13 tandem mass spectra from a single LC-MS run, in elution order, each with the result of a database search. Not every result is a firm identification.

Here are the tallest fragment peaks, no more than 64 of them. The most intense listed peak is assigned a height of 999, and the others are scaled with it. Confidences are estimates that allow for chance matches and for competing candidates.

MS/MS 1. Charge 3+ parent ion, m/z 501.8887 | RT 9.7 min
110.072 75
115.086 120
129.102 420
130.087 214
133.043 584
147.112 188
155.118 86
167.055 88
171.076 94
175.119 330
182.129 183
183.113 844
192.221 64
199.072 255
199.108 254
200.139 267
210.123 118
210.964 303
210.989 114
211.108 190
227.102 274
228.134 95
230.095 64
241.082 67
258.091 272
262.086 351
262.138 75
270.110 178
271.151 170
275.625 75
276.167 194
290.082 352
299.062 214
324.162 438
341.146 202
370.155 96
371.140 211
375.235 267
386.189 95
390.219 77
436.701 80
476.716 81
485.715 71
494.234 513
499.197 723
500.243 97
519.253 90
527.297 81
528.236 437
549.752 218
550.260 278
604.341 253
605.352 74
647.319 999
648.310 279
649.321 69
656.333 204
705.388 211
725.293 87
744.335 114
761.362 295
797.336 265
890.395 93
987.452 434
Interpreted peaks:
ion	m/z
y5	647.319
b4-H2O	499.197
immonium C(cam)	133.043
y8++	494.234
y5++	324.162
y8	987.452
y1-H2O	129.102
y6	761.362
y4	550.260
a2	200.139
y9-H2O++	549.752
y1-NH3	130.087
b3-NH3	371.140
PEN internal	341.146
b2-NH3	211.108
y1	147.112
b2-H2O	210.123
y6-NH3	744.335
b3-H2O	370.155
b2	228.134
y7	890.395
b6-H2O	725.293
y7-H2O++	436.701
y2	262.138
y8-NH3++	485.715
Best candidate: QVC[+57.0215]EPENPC[+57.0215]KDK (confidence 0.99)
Calculated mass: 1502.6494 Da
Share of listed intensity explained: 48%
Order not fixed by the main ion series: Q1-V2, C3-E4, C9-K10

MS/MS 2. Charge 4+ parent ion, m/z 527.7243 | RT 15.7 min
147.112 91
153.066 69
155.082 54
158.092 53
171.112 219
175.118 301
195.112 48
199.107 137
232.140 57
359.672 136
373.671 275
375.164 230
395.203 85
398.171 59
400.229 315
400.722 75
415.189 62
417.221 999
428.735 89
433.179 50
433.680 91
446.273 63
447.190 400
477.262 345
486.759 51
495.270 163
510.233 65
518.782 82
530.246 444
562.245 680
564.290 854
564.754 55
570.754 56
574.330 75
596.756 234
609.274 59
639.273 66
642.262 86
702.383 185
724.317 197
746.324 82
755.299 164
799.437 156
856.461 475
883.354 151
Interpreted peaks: nothing assigned
Best candidate: no reliable match

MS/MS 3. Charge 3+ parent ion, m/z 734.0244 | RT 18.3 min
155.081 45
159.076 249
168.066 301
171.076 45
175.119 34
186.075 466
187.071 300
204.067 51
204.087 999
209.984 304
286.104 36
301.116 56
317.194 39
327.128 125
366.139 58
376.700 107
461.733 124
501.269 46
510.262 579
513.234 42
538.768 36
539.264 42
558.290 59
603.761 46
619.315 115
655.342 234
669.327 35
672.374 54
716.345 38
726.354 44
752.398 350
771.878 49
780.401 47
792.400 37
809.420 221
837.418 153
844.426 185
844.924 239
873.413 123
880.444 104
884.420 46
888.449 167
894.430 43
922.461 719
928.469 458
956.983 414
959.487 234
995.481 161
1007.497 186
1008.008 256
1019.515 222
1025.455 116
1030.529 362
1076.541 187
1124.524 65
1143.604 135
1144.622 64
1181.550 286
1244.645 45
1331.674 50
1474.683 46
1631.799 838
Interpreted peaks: nothing assigned
Best candidate: unidentified

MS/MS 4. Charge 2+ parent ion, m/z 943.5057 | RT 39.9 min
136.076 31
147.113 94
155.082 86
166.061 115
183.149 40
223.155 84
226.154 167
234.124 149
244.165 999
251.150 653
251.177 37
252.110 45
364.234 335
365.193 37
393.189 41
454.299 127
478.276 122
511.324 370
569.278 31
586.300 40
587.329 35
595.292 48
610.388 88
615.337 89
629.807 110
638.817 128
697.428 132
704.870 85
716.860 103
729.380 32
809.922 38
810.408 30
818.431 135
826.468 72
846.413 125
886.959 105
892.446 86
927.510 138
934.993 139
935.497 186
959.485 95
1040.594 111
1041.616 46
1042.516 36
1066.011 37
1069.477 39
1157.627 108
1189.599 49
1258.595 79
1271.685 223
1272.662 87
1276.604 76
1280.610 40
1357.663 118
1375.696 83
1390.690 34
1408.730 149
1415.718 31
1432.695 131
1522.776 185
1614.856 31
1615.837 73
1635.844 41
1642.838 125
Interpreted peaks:
ion	m/z
y2	244.165
y5	511.324
precursor-NH3++ isotope	935.497
y2-H2O	226.154
precursor-NH3++	934.993
b12	1432.695
y4	454.299
b14	1642.838
b11-H2O	1357.663
b12++	716.860
y1	147.113
y8	892.446
b11	1375.696
a14	1614.856
Best candidate: RC[+57.0215]RLTPLPHEDGPLPK (confidence 0.90)
Calculated mass: 1884.9992 Da
Share of listed intensity explained: 37%
Order not fixed by the main ion series: R1-P8, H9-D11, P13-L14

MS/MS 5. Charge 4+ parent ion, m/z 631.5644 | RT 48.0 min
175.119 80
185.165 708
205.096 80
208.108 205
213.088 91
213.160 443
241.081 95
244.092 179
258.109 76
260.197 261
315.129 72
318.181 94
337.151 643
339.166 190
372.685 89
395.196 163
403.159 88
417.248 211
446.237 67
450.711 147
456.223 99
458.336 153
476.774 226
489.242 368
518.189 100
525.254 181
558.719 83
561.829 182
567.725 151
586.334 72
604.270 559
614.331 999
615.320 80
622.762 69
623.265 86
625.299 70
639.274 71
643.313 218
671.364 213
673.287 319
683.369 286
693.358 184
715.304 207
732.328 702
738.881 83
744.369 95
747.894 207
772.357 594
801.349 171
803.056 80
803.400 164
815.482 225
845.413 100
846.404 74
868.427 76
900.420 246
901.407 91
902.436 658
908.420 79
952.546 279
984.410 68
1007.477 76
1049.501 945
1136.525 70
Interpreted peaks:
ion	m/z
b7	772.357
y13++	683.369
y8	952.546
y2	260.197
b8	900.420
y8++	476.774
y7	815.482
b6	643.313
y14++	747.894
y10++	561.829
EGG internal	244.092
y15-H2O++	803.400
y4	458.336
b8++	450.711
y8+++	318.181
y14-H2O++	738.881
a6	615.320
GEA internal	258.109
GGEA internal	315.129
b6-H2O	625.299
Best candidate: VGDRNTEQEEGGEAVHEVEVVIK (confidence 0.90)
Calculated mass: 2522.2249 Da
Share of listed intensity explained: 27%
Order not fixed by the main ion series: V1-T6, G11-E13, A14-V15, E17-E19, I22-K23

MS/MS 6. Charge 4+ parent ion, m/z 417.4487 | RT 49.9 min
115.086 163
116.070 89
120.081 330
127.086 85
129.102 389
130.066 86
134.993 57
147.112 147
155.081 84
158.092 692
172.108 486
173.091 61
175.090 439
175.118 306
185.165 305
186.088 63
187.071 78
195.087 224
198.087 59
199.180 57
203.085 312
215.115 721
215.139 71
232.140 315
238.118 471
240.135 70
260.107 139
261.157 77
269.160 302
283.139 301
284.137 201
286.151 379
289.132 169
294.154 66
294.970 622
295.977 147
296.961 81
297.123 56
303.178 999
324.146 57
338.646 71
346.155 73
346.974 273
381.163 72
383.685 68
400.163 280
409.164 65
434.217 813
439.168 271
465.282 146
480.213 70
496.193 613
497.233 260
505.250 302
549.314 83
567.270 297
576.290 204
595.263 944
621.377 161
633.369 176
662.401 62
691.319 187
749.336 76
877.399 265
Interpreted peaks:
ion	m/z
y3	303.178
b5	595.263
y4	434.217
y2-NH3	215.115
y1-NH3	158.092
b4	496.193
AM-CO internal	175.090
y3-NH3	286.151
y2	232.140
AM internal	203.085
y1	175.118
y5	505.250
PGQ internal	283.139
a5	567.270
b3	439.168
b8	877.399
PGQVD internal	497.233
HG internal	195.087
y6	576.290
y7	691.319
b5-H2O++	289.132
MAG internal	260.107
PG-CO internal	127.086
PG internal	155.081
DA internal	187.071
b7	749.336
HGV internal	294.154
GQ internal	186.088
WH internal	324.146
Best candidate: DWHGVPGQVDAAMAGR (confidence 0.99)
Calculated mass: 1665.7682 Da
Share of listed intensity explained: 62%
Order not fixed by the main ion series: D1-H3, P6-G7

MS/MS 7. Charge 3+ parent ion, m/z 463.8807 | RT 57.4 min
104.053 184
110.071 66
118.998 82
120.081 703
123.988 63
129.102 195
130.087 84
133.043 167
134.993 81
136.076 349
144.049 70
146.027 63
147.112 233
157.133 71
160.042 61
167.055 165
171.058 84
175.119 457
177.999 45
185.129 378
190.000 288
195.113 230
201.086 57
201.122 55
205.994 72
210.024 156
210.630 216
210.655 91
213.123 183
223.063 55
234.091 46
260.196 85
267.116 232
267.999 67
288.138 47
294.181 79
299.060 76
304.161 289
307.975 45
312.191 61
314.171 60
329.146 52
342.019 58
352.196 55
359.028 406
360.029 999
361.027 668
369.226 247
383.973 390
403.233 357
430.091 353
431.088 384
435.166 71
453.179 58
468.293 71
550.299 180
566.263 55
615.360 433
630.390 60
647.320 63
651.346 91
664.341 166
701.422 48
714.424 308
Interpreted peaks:
ion	m/z
immonium F	120.081
y1	175.119
y3	403.233
immonium Y	136.076
y2	304.161
a2	267.116
immonium M	104.053
y4	550.299
immonium C(cam)	133.043
y5	664.341
b4-H2O	435.166
y5-NH3	647.320
b4	453.179
b5	566.263
Best candidate: MYTGLC[+57.0215]NFVER (confidence 0.99)
Calculated mass: 1388.6217 Da
Share of listed intensity explained: 29%
Order not fixed by the main ion series: M1-G4

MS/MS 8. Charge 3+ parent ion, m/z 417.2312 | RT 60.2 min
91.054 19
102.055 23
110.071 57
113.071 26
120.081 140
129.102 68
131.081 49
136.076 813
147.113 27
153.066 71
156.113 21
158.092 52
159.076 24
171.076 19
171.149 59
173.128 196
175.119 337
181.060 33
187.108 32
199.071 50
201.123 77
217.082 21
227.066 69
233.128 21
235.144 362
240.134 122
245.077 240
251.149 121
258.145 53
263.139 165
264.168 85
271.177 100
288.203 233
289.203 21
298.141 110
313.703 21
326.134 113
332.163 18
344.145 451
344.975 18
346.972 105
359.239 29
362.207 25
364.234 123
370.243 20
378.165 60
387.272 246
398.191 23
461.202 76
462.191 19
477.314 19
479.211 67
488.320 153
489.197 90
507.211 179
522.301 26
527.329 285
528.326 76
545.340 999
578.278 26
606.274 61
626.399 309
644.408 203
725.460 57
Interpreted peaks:
ion	m/z
y5	545.340
immonium Y	136.076
b3	344.145
VY-CO internal	235.144
y1	175.119
y6-H2O	626.399
y5-H2O	527.329
y3	387.272
b2	245.077
y2	288.203
y6	644.408
TV-CO internal	173.128
b4	507.211
VY internal	263.139
y4	488.320
VGT-H2O internal	240.134
b3-H2O	326.134
y2-NH3	271.177
b4-H2O	489.197
y5-H2O++	264.168
TV internal	201.123
b2-H2O	227.066
a4	479.211
b5	606.274
DVY internal	378.165
y7-H2O	725.460
VGT internal	258.145
y1-NH3	158.092
GT-CO internal	131.081
a5	578.278
VYV internal	362.207
GT internal	159.076
a1	102.055
y6-H2O++	313.703
a2	217.082
y3-NH3	370.243
Best candidate: EDVYVVGTVLR (confidence 0.99)
Calculated mass: 1248.6714 Da
Share of listed intensity explained: 82%
Order not fixed by the main ion series: E1-D2

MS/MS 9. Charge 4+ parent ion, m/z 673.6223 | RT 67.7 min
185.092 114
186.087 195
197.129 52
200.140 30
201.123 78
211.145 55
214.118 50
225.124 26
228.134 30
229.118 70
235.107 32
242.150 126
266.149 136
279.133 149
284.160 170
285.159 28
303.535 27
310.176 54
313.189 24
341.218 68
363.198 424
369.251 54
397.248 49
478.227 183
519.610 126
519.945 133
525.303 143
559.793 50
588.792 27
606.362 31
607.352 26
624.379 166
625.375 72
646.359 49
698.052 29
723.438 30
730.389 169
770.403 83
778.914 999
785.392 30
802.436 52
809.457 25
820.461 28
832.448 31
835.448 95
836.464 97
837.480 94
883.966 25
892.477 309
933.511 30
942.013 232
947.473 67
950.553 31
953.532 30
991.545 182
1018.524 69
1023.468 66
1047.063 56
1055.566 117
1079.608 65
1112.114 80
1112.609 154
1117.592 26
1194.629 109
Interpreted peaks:
ion	m/z
y13++	778.914
y3	363.198
y15++	892.477
y16++	942.013
b2	186.087
y4	478.227
y17++	991.545
PSV internal	284.160
y12++	730.389
y19++ isotope	1112.609
PSVLQ internal	525.303
PSV-H2O internal	266.149
y13+++ isotope	519.945
LQ internal	242.150
y13+++	519.610
y18++	1055.566
PS internal	185.092
y14++	835.448
y13-NH3++	770.403
y19++	1112.114
VE-CO internal	201.123
VE internal	229.118
VLQ internal	341.218
y18-NH3++	1047.063
LP internal	211.145
PV internal	197.129
VN internal	214.118
y9++	559.793
QV-CO internal	200.140
y16-NH3++	933.511
QV internal	228.134
b8	809.457
y15-NH3++	883.966
VVN internal	313.189
Best candidate: GQPSVLQVVNLPIVERPVC[+57.0215]KDSTR (confidence 0.99)
Calculated mass: 2690.4538 Da
Share of listed intensity explained: 75%
Order not fixed by the main ion series: G1-Q2, P3-V5, I13-E15, R16-K20, S22-R24

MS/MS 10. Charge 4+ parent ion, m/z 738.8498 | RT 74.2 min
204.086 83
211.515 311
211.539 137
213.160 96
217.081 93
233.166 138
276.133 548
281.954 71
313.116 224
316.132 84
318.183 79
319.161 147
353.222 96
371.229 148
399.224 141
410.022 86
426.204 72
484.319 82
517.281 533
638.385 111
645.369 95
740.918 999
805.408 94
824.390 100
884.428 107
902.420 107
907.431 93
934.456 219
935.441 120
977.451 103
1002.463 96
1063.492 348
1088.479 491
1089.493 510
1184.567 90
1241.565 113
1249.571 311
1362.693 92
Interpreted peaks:
ion	m/z
y4	517.281
y8	1063.492
y9	1249.571
y7	934.456
b3	371.229
b6	638.385
b3-H2O	353.222
y5	645.369
y6	805.408
b4	484.319
Best candidate: LKELPGVC[+57.0215]NETMM[+15.9949]ALWEEC[+57.0215]KPC[+57.0215]LK (confidence 0.45) or LKELPGVC[+57.0215]NETM[+15.9949]MALWEEC[+57.0215]KPC[+57.0215]LK (confidence 0.45)

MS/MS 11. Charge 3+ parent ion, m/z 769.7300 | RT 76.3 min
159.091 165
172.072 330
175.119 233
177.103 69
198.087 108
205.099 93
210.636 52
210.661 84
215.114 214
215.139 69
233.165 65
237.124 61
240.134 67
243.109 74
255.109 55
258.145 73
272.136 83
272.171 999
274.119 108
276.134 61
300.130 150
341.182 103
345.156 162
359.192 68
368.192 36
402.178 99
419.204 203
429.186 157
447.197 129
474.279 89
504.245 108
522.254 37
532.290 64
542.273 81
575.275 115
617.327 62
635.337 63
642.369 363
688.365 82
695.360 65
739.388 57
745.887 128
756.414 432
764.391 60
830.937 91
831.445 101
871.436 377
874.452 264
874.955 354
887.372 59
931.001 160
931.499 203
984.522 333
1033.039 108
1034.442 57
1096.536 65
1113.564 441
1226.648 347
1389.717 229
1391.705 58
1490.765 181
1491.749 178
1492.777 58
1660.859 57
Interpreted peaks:
ion	m/z
y9	1113.564
y6	756.414
y5	642.369
y8	984.522
y1	175.119
immonium W	159.091
y9-NH3	1096.536
y10++	635.337
y6-NH3	739.388
Best candidate: WGPRPSSNRREEVNDRPVR (confidence 0.90)
Calculated mass: 2306.1741 Da
Share of listed intensity explained: 22%
Order not fixed by the main ion series: W1-R9, E12-V13, D15-V18

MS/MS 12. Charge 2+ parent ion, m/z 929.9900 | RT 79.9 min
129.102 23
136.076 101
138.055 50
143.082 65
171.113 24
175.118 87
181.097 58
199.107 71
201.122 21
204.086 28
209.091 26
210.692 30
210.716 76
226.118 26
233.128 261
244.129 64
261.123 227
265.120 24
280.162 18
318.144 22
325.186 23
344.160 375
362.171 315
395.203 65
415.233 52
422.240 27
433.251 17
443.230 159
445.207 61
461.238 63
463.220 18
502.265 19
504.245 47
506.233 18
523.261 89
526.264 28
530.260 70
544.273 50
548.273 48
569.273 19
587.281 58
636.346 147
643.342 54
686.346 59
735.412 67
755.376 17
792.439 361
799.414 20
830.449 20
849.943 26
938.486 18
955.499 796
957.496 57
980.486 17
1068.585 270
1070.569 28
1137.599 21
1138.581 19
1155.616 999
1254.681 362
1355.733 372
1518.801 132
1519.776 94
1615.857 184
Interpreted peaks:
ion	m/z
y10	1155.616
y8	955.499
TPY-H2O internal	344.160
y12	1355.733
y11	1254.681
y7	792.439
TPY internal	362.171
y9	1068.585
PY-CO internal	233.128
PY internal	261.123
y14	1615.857
y5	636.346
y13	1518.801
immonium Y	136.076
y4	523.261
y1	175.118
TP internal	199.107
y6	735.412
b2	143.082
y3	395.203
b3	244.129
PYTV internal	461.238
b7-H2O	686.346
b6-H2O	587.281
TP-H2O internal	181.097
PYTVS internal	548.273
b5	504.245
b3-H2O	226.118
y15-H2O++	849.943
YT internal	265.120
TP-CO internal	171.113
y10-H2O	1137.599
TV internal	201.122
y14-H2O++	799.414
y10-NH3	1138.581
y4-NH3	506.233
TPYT internal	463.220
Best candidate: AATPYTVSIYGVIQGYR (confidence 0.99)
Calculated mass: 1857.9625 Da
Share of listed intensity explained: 84%
Order not fixed by the main ion series: G15-Y16

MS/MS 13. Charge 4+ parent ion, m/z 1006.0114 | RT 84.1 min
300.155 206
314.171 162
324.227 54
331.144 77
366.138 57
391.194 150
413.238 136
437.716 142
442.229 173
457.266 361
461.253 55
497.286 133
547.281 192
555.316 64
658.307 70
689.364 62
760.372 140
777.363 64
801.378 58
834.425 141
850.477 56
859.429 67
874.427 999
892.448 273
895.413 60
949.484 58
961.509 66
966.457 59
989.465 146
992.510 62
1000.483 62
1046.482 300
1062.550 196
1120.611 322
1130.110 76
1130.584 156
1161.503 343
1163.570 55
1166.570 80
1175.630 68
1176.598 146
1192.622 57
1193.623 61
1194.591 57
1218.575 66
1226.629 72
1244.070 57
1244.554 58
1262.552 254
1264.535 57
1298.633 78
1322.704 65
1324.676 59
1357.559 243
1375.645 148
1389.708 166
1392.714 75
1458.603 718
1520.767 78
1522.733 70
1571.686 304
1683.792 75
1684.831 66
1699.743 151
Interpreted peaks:
ion	m/z
y8	874.427
y11	1161.503
y10	1046.482
y12	1262.552
b3	300.155
y5	547.281
y3	391.194
y13	1375.645
y9	989.465
y8++	437.716
b4	413.238
y6-H2O	658.307
y16-CH4SO	1684.831
y7	777.363
b18-H2O++	992.510
b22++	1193.623
y18-NH3++	966.457
y12-H2O	1244.554
b11-NH3	1194.591
b8-NH3	850.477
Best candidate: GIEILNQVQESLPELSNHASILIM[+15.9949]LTDGDPTEGVTDR (confidence 0.90)
Calculated mass: 4019.9998 Da
Share of listed intensity explained: 39%
Order not fixed by the main ion series: G1-E3, L5-L22, I23-M24, T31-E32, G33-V34, T35-R37

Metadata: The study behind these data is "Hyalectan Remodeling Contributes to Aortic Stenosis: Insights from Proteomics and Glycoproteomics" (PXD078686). Species sampled: Homo sapiens. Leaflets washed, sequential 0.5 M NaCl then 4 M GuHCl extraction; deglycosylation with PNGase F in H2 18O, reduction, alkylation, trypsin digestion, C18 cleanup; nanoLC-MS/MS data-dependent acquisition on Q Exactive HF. Protease: trypsin. The peptide ions were fragmented by HCD; the mass spectrometer was Q Exactive HF.